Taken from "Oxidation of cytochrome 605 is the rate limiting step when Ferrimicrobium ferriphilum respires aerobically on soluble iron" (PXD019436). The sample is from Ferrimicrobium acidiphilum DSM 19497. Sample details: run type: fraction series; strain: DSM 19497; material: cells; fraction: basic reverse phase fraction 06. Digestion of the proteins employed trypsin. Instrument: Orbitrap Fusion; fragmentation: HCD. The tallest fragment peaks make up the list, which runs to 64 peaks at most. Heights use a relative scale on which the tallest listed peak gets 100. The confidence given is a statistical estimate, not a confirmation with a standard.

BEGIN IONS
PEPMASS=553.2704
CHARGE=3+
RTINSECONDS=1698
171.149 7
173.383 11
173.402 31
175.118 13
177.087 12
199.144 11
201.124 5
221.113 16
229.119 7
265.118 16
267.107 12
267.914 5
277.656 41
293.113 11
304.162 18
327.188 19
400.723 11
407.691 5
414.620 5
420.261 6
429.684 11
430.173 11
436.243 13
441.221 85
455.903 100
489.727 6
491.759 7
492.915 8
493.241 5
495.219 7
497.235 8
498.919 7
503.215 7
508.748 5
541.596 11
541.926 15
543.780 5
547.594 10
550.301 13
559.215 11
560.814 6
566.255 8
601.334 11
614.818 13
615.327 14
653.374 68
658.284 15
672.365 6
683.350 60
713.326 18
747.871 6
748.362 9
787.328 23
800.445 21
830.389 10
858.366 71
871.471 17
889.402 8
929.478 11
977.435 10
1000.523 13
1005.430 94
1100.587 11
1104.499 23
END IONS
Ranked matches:
1) YEHEVEAFVLHER: high, 99%
Theoretical neutral mass: 1656.7896 Da
Intensity explained: 77%
Backbone bonds with an ion: 12 of 12
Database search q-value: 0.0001
Protein: Zeta-carotene-forming phytoene desaturase (carA2, A0A0D8FYS7)
Residues: 251-263
Residues whose order the peaks leave open: none
Ion assignments:
y1: 175.118
EV-CO internal: 201.124
y3(2+): 221.113
EV internal: 229.119
a2: 265.118
EH internal: 267.107
y4(2+): 277.656
b2: 293.113
y2: 304.162
y5(2+): 327.188
y6(2+): 400.723
b7(2+): 429.684
b3: 430.173
y7(2+): 436.243
y3: 441.221
y11(3+): 455.903
y8-H2O(2+): 491.759
EHEV internal: 495.219
y12(3+): 498.919
b8(2+): 503.215
p-NH3(3+): 547.594
y9(2+): 550.301
b4: 559.215
y10(2+): 614.818
y5: 653.374
b5: 658.284
y11(2+): 683.350
y12(2+): 747.871
b6: 787.328
y6: 800.445
b7: 858.366
y7: 871.471
a8: 977.435
y8: 1000.523
b8: 1005.430
b9: 1104.499